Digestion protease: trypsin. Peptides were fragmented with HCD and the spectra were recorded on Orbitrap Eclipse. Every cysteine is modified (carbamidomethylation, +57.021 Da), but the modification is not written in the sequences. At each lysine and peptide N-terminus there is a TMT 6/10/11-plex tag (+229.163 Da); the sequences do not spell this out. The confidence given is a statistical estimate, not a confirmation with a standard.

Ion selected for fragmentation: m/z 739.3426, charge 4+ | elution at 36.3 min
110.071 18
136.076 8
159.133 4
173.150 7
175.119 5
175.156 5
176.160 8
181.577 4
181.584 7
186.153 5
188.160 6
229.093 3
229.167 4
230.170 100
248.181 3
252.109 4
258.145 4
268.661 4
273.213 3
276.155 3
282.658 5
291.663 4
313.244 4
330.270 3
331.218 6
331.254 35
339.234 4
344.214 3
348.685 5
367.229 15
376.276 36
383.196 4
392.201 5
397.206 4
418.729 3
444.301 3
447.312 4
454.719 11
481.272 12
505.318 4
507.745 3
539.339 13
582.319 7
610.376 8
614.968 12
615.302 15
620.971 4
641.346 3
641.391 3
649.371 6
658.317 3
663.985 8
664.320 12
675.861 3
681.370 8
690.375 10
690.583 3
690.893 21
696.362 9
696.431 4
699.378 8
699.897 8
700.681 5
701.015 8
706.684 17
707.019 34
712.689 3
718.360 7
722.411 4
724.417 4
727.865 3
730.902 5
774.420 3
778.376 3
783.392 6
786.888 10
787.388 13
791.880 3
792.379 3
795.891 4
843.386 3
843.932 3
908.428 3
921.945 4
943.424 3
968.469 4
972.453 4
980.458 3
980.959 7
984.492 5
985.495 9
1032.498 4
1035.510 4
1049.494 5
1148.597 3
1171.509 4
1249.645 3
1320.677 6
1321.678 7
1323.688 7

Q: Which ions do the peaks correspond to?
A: 110.071 immonium H, 136.076 immonium Y, 230.170 cleaved tag, 282.658 b(3)-H2O(2+), 291.663 b(3)(2+), 339.234 a(1), 348.685 b(4)(2+), 367.229 b(1), 376.276 y(1), 383.196 b(5)-H2O(2+), 392.201 b(5)(2+), 481.272 b(2), 539.339 y(2), 582.319 b(3), 610.376 y(3), 696.362 b(4), 718.360 y(10)-H3PO4(2+), 724.417 y(4), 783.392 b(5), 786.888 y(11)-H3PO4(2+), 787.388 y(11)-H3PO4(2+) 13C, 943.424 b(6), 1171.509 b(8), 1321.678 y(9)-H3PO4

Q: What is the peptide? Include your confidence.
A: HNTNSCNNIHNNRES(ph)ENAYK - 99%

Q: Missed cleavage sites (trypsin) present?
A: Missed sites: 1, after R13.

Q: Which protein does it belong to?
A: HECT-type E3 ubiquitin transferase (PF3D7_0826100, Q8IB94), residues 1522 to 1541.

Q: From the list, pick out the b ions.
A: b1, b2, b3, b4, b5, b6 and b8.

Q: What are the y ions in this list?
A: y1, y2, y3 and y4.